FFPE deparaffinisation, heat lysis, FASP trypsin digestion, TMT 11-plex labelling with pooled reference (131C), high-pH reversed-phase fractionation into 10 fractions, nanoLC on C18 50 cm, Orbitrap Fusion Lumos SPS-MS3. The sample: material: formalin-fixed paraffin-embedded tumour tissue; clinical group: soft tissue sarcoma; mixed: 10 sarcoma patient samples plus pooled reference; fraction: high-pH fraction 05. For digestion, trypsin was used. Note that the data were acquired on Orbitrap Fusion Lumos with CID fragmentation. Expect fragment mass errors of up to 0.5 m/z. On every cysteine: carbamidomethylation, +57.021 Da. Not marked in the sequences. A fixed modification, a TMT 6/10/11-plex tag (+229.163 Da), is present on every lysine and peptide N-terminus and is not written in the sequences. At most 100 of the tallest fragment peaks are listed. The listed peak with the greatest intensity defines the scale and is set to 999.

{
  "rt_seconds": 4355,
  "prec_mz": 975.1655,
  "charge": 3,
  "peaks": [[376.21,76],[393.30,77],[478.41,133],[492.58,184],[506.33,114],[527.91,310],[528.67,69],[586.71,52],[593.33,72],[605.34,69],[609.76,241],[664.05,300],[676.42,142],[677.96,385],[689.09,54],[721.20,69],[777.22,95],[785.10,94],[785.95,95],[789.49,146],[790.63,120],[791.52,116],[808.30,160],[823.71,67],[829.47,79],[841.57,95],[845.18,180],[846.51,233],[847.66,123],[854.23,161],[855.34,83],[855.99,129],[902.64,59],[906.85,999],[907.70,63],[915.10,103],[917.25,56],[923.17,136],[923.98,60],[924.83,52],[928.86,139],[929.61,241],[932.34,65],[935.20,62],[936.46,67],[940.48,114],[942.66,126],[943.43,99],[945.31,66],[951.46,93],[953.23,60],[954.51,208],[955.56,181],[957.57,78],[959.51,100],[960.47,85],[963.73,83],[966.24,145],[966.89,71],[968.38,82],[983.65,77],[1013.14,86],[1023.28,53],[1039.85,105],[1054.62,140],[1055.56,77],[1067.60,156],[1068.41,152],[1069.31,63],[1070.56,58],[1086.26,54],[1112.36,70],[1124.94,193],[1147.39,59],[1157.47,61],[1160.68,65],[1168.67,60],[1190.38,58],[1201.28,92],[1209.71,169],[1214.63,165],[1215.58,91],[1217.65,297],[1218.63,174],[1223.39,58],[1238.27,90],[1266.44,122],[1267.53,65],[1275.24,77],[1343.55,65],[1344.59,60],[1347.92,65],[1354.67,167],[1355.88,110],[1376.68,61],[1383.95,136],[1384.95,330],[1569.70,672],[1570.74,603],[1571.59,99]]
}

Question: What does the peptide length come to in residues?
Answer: 21 residues long.

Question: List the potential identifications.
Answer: YLVALGHAYHPEEFVCSQCGK 99%

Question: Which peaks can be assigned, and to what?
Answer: 1569.70 (y11); 1570.74 (y11 M+1); 677.96 (b10++); 527.91 (b8++ or b12+++); 1217.65 (b9); 846.51 (b6); 1124.94 (y17++); 1218.63 (b9 M+1); 1209.71 (y19++); 1354.67 (b10); 1214.63 (y8); 854.23 (y12++); 808.30 (y5); 1067.60 (y7); 789.49 (b5); 676.42 (b4); 1054.62 (b8); 928.86 (b14++); 847.66 (b6 M+1); 506.33 (b2); 1039.85 (y15++); 1215.58 (y8 M+1); 968.38 (y6); 393.30 (b1); 983.65 (b7); 1055.56 (b8 M+1); 376.21 (y1); 593.33 (y3); 605.34 (b3); 1343.55 (y9); 1344.59 (y9 M+1)

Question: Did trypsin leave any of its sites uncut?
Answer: No missed cleavages.